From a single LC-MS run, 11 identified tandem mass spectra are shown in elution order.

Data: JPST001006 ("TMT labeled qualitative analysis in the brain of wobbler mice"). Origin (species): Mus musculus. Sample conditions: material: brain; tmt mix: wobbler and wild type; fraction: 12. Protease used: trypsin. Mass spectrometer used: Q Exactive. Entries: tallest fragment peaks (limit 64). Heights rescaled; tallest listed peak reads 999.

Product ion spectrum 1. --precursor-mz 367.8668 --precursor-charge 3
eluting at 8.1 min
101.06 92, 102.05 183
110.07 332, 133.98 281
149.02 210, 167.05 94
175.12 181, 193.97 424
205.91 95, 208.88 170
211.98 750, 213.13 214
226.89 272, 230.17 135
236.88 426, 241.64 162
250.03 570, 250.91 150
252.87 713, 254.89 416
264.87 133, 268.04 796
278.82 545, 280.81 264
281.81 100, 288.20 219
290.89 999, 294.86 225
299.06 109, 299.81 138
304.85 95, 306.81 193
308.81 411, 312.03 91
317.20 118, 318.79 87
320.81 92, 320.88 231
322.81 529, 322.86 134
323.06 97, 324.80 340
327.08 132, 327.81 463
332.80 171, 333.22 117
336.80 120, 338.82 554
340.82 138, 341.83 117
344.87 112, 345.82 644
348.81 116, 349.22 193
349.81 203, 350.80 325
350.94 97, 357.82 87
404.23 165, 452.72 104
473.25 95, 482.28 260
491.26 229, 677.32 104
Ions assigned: y1 +R = 175.12; y2 +L = 288.20; y3++ +H = 213.13; y4 +G = 482.28; y4++ = 241.64; b1 +[TMT6plex]-S = 317.20; b2 +S = 404.23; b3 +S = 491.26; b5 +EG = 677.32; b3-H2O = 473.25; imm. E = 102.05; imm. H = 110.07; whole tag = 230.17
Best candidate: [TMT6plex]-SSSEGHLR
Match confidence: 90%

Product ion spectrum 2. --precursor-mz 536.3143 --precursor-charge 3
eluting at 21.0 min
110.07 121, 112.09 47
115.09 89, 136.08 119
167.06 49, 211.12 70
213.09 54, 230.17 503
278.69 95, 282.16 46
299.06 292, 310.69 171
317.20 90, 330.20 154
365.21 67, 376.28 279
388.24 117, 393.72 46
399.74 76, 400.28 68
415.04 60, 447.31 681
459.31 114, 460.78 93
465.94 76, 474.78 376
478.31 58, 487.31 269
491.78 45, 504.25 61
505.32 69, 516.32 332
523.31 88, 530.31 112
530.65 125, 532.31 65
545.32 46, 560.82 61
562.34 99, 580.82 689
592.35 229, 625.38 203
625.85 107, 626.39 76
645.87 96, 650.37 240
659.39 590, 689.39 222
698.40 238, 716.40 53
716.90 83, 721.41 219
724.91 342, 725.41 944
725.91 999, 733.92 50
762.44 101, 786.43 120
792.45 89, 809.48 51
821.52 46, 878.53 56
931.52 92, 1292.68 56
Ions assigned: y1 +K[TMT6plex] = 376.28; y2 +E = 505.32; y3 +S = 592.35; y4++ +H = 365.21; y5 +G = 786.43; y5++ = 393.72; y7++ +PV = 491.78; b2 +[TMT6plex]-LG = 400.28; b4 +PQ = 625.38; b6 +PV = 821.52; b7 +G = 878.53; y2-H2O = 487.31; precursor-H2O+++ = 530.31; precursor-NH3+++ = 530.65; imm. H = 110.07; whole tag = 230.17
Best candidate: [TMT6plex]-LGPQPVGHSEK[TMT6plex]
Match confidence: 99%

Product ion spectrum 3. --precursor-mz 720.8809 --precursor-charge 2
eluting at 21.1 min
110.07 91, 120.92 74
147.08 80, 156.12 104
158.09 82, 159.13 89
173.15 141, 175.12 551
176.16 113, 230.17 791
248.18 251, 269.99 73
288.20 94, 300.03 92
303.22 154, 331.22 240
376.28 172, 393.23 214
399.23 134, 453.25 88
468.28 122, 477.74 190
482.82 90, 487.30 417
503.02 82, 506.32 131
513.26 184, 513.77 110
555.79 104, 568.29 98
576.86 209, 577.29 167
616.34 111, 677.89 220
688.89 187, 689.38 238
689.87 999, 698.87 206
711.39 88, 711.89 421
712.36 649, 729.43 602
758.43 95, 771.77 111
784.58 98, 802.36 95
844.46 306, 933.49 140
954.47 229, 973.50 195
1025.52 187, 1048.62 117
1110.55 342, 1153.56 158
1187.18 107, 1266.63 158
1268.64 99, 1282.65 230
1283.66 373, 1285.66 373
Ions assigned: y1 +R = 175.12; y2 +I = 288.20; y4 +AQ = 487.30; y5 +E = 616.34; y6 +I = 729.43; y7 +D = 844.46; y8 +E = 973.50; y9 +H = 1110.55; b1 +[TMT6plex]-T = 331.22; b2 +H = 468.28; b4 +ED = 712.36; b6 +IE = 954.47; b6++ = 477.74; b7 +A = 1025.52; b7++ = 513.26; b8 +Q = 1153.56; b8++ = 577.29; y1-NH3 = 158.09; b8-H2O++ = 568.29; a1 = 303.22; precursor-H2O++ = 711.89; imm. H = 110.07; whole tag = 230.17
Best candidate: [TMT6plex]-THEDIEAQIR
Match confidence: 99%

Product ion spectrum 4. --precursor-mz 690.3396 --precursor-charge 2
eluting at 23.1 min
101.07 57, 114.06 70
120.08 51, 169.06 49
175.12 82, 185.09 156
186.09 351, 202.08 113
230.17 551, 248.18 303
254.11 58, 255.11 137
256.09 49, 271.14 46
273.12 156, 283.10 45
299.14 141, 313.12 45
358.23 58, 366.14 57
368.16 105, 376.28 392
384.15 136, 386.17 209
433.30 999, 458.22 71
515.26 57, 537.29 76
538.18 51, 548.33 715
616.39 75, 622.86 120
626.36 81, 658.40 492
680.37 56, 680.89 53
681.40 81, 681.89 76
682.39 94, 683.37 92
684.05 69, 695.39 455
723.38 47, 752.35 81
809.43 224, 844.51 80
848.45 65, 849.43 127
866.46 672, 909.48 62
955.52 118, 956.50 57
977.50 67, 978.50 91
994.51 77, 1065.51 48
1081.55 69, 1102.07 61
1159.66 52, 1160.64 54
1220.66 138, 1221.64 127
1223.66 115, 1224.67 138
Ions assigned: y1 +K[TMT6plex] = 376.28; y2 +G = 433.30; y3 +D = 548.33; y4 +F = 695.39; y5 +N = 809.43; y6 +G = 866.46; y7 +Q = 994.51; y8 +S = 1081.55; b1 +[Acetyl]-A = 114.06; b2 +A = 185.09; b3 +N = 299.14; b4 +S = 386.17; y6-H2O = 848.45; y6-NH3 = 849.43; y7-NH3 = 977.50; b4-H2O = 368.16; a3 = 271.14; internal-AN = 186.09; internal-NS = 202.08; internal-ANS-H2O = 255.11; internal-ANS = 273.12; imm. Q = 101.07; imm. F = 120.08; whole tag = 230.17
Best candidate: [Acetyl]-AANSQGNFDGK[TMT6plex]
Match confidence: 99%

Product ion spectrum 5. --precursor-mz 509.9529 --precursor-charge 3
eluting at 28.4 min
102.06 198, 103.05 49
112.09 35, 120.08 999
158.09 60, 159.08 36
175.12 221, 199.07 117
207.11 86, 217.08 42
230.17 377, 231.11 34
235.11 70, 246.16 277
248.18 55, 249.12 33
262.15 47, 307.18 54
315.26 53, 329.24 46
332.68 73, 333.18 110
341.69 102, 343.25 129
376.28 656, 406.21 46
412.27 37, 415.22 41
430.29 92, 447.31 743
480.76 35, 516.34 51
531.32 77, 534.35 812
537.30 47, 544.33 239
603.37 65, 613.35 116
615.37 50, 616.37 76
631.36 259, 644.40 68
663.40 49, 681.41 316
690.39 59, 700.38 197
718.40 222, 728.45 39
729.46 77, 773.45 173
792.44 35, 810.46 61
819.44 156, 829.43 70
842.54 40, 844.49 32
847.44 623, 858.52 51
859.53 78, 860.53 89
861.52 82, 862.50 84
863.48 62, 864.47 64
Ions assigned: y1 +K[TMT6plex] = 376.28; y2 +A = 447.31; y3 +S = 534.35; y4 +F = 681.41; y5 +E = 810.46; b1 +[TMT6plex]-I = 343.25; b2 +S = 430.29; b3 +N = 544.33; b4 +S = 631.36; b5 +S = 718.40; b6 +E = 847.44; y4-H2O = 663.40; y5-H2O = 792.44; b2-H2O = 412.27; b4-H2O = 613.35; b5-H2O = 700.38; b6-H2O = 829.43; a1 = 315.26; a3 = 516.34; a4 = 603.37; a6 = 819.44; internal-SA = 159.08; internal-SE-H2O = 199.07; internal-FS-CO = 207.11; internal-SE = 217.08; internal-FS = 235.11; imm. E = 102.06; imm. F = 120.08; whole tag = 230.17
Best candidate: [TMT6plex]-ISNSSEFSAK[TMT6plex]
Match confidence: 99%

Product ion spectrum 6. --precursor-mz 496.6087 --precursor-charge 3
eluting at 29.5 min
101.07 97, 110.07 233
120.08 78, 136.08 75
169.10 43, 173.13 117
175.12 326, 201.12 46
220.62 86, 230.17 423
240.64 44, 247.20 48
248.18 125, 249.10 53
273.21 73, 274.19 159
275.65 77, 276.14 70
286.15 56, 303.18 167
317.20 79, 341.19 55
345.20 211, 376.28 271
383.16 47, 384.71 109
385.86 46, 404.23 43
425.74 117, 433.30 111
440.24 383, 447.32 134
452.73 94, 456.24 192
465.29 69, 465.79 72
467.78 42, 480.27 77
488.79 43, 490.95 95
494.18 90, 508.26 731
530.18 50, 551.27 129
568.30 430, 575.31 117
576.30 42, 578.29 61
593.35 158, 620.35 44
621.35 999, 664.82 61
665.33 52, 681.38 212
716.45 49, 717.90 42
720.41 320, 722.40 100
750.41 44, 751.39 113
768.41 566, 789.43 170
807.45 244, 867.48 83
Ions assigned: y1 +R = 175.12; y2 +Q = 303.18; y3 +H = 440.24; y3++ = 220.62; y4 +Q = 568.30; y5 +L = 681.38; y5++ = 341.19; y6 +S = 768.41; y6++ = 384.71; y7 +V = 867.48; b1 +[TMT6plex]-D = 345.20; b2 +Y = 508.26; b3 +L = 621.35; b4 +V = 720.41; b5 +S = 807.45; y2-NH3 = 286.15; y4-NH3 = 551.27; y4-NH3++ = 276.14; y6-H2O = 750.41; y6-NH3 = 751.39; b5-H2O = 789.43; a1 = 317.20; a2 = 480.27; a3 = 593.35; internal-SL-CO = 173.13; internal-SL = 201.12; imm. Q = 101.07; imm. H = 110.07; imm. Y = 136.08; whole tag = 230.17
Best candidate: [TMT6plex]-DYLVSLQHQR
Match confidence: 99%

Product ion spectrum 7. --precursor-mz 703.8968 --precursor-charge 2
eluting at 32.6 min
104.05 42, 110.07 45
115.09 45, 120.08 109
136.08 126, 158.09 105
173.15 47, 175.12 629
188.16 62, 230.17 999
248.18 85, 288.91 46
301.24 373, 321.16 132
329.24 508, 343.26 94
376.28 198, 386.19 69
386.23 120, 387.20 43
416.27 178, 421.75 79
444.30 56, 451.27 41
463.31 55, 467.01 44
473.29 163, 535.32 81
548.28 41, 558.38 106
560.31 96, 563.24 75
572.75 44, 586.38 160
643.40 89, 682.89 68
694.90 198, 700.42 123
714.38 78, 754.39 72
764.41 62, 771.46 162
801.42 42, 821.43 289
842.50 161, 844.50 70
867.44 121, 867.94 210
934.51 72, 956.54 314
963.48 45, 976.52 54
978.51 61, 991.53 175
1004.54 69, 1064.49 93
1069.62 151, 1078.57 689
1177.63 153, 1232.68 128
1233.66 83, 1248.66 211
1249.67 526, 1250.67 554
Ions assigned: y1 +R = 175.12; y3 +LY = 451.27; y7 = 764.41; y8 +G = 821.43; y9 +I = 934.51; y10 +G = 991.53; y11 +S = 1078.57; b1 +[TMT6plex]-V = 329.24; b2 +S = 416.27; b3 +G = 473.29; b4 +I = 586.38; b5 +G = 643.40; b6 +G = 700.42; b7 +A = 771.46; b8 +A = 842.50; b9 +N = 956.54; b10 +L = 1069.62; b11 +Y = 1232.68; y1-NH3 = 158.09; y2-NH3 = 321.16; y4-NH3 = 548.28; a1 = 301.24; a4 = 558.38; precursor-H2O++ = 694.90; imm. Y = 136.08; whole tag = 230.17
Best candidate: [TMT6plex]-VSGIGGAANLYR
Match confidence: 99%

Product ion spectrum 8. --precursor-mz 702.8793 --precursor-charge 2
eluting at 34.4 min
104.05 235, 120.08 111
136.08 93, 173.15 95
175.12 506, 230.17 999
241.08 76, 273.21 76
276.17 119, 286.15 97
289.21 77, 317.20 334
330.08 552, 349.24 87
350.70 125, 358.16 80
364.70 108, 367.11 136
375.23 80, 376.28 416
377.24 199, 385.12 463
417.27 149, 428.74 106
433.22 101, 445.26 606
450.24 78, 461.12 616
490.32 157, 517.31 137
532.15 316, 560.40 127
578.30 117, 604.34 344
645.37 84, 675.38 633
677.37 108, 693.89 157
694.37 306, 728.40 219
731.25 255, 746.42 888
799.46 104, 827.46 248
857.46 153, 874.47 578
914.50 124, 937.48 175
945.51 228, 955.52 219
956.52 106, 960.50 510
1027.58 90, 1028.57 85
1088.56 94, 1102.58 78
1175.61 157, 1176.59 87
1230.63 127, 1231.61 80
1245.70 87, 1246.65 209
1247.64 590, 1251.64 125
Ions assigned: y1 +R = 175.12; y3 +FQ = 450.24; y4 +Q = 578.30; y5 +V = 677.37; y7 +PW = 960.50; y8 +Q = 1088.56; b1 +[TMT6plex]-S = 317.20; b2 +Q = 445.26; b4 +PW = 728.40; b5 +V = 827.46; b6 +Q = 955.52; b7 +F = 1102.58; b8 +Q = 1230.63; y2-NH3 = 286.15; y3-NH3 = 433.22; a1 = 289.21; a2 = 417.27; precursor-H2O++ = 693.89; precursor-NH3++ = 694.37; imm. F = 120.08; whole tag = 230.17
Best candidate: [TMT6plex]-SQPWVQFQR
Match confidence: 99%

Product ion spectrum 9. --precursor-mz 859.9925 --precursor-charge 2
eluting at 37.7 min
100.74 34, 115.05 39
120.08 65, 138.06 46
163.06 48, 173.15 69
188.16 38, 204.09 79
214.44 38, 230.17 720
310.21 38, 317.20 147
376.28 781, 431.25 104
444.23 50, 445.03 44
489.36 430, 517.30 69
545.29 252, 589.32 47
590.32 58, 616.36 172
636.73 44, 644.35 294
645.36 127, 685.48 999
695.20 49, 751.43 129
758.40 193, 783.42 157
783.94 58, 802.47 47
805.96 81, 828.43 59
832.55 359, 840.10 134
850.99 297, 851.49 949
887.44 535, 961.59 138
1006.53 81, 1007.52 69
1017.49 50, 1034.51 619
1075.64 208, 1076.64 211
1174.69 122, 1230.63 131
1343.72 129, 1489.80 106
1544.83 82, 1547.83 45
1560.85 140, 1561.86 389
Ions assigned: y1 +K[TMT6plex] = 376.28; y2 +L = 489.36; y4 +PV = 685.48; y5 +F = 832.55; y6 +E = 961.59; y7 +N = 1075.64; y8 +V = 1174.69; b1 +[TMT6plex]-S = 317.20; b2 +N = 431.25; b3 +N = 545.29; b4 +V = 644.35; b5 +N = 758.40; b6 +E = 887.44; b7 +F = 1034.51; b9 +PV = 1230.63; b10 +L = 1343.72; b7-NH3 = 1017.49; a3 = 517.30; a4 = 616.36; precursor-H2O++ = 850.99; precursor-NH3++ = 851.49; internal-PVL = 310.21; imm. F = 120.08; whole tag = 230.17; y7 isotope = 1076.64
Best candidate: [TMT6plex]-SNNVNEFPVLK[TMT6plex]
Match confidence: 99%

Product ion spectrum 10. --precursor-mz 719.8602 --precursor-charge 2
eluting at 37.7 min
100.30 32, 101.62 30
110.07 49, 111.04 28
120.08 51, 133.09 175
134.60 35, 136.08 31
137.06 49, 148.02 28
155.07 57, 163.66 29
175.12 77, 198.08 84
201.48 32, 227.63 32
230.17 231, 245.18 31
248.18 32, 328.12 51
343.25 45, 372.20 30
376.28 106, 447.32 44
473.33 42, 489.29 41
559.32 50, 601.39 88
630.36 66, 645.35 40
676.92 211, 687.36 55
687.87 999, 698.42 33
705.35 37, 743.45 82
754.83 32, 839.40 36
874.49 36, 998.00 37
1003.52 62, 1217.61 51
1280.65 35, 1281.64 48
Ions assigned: y1 +R = 175.12; b3 +[TMT6plex]-SIE = 559.32; b4 +A = 630.36; b5 +L = 743.45; b6 +M = 874.49; b7 +E = 1003.52; whole tag = 230.17
Best candidate: [TMT6plex]-SIEALMEM[Oxidation]NR
Match confidence: 90%

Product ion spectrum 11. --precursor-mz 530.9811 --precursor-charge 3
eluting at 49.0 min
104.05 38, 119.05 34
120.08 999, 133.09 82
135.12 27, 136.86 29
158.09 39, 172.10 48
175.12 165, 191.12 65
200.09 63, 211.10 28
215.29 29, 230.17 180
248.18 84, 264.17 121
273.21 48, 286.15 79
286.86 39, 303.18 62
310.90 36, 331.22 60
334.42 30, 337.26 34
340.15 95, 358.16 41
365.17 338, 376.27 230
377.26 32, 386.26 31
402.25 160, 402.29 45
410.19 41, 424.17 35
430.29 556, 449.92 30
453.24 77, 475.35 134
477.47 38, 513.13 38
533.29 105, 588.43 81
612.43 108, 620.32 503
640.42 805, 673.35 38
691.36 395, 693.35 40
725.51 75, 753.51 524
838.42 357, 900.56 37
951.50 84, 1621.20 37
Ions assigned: y1 +R = 175.12; y2 +Q = 303.18; y3 +V = 402.25; y4 +M = 533.29; y5 +S = 620.32; y6 +A = 691.36; y7 +F = 838.42; y8 +L = 951.50; b1 +[TMT6plex]-T = 331.22; b2 +V = 430.29; b4 +PL = 640.42; b5 +L = 753.51; y1-NH3 = 158.09; y2-NH3 = 286.15; y6-H2O = 673.35; a2 = 402.29; a4 = 612.43; a5 = 725.51; imm. M = 104.05; imm. F = 120.08; whole tag = 230.17
Best candidate: [TMT6plex]-TVPLLFASMVQR
Match confidence: 99%